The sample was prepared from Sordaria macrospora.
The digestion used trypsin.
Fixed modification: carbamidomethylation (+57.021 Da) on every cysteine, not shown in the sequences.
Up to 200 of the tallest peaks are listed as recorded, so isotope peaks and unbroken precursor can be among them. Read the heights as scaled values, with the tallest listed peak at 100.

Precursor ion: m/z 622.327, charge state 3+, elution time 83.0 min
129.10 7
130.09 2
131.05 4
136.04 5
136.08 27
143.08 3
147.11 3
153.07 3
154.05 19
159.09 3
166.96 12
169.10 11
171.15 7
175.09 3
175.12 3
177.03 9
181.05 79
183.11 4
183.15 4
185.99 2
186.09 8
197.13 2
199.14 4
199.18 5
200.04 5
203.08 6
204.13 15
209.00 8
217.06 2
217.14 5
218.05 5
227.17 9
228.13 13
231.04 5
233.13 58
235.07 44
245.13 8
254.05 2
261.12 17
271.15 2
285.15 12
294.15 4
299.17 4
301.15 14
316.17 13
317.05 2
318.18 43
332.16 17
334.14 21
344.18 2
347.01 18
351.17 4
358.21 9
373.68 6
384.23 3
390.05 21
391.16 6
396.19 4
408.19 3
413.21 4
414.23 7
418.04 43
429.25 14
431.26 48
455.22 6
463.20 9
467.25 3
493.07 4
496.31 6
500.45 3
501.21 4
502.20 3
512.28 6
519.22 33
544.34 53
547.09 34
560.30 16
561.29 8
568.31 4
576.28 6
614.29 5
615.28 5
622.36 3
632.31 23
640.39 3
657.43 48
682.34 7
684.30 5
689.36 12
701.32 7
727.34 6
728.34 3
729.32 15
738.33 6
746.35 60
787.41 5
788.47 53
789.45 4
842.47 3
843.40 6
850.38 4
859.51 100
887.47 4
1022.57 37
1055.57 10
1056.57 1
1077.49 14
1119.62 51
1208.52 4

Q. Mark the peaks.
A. 859.51 [y8]; 746.35 [b7]; 233.13 [internal PY-CO]; 788.47 [y7]; 544.34 [y5]; 1119.62 [y10]; 431.26 [y4]; 657.43 [y6]; 235.07 [b2]; 318.18 [y3]; 1022.57 [y9]; 519.22 [b5]; 136.08 [Imm-Y]; 632.31 [b6]; 334.14 [b3]; 332.16 [internal PYA]; 261.12 [internal PY]; 204.13 [y2]; 729.32 [b7-NH3]; 429.25 [internal AMLL]; 1077.49 [b10]; 301.15 [y3-NH3]; 316.17 [internal AML]; 228.13 [internal LN]; 285.15 [internal VGQ]; 463.20 [internal PYAM]; 358.21 [internal MLL]; 227.17 [internal LL]; 186.09 [internal GQ]; 245.13 [internal ML]; 414.23 [y4-NH3]; 129.10 [y1-H2O]; 576.28 [internal PYAML]; 391.16 [b4]; 455.22 [b5-CH4SO]; 203.08 [internal AM]; 843.40 [b8]; 217.14 [internal ML-CO]; 615.28 [b6-NH3]; 199.18 [internal LL-CO]; 614.29 [b6-H2O]; 568.31 [b6-CH4SO]; 413.21 [internal GQLN]; 299.17 [internal GQL]; 501.21 [b5-H2O]; 147.11 [y1]; 502.20 [b5-NH3]; 175.09 [internal AM-CO]; 217.06 [b2-H2O]; 130.09 [y1-NH3]

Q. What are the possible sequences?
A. {"SM[Oxidation]VGQLNPYAMLLLNGK": "99%"}

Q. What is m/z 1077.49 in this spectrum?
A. It is b10 at m/z 1077.49: the first 10 residues (SMVGQLNPYA), charge 1+.

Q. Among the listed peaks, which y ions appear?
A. y1, y2, y3, y4, y5, y6, y7, y8, y9 and y10.

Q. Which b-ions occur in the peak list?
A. b2, b3, b4, b5, b6, b7, b8 and b10.

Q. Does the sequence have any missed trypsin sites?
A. No.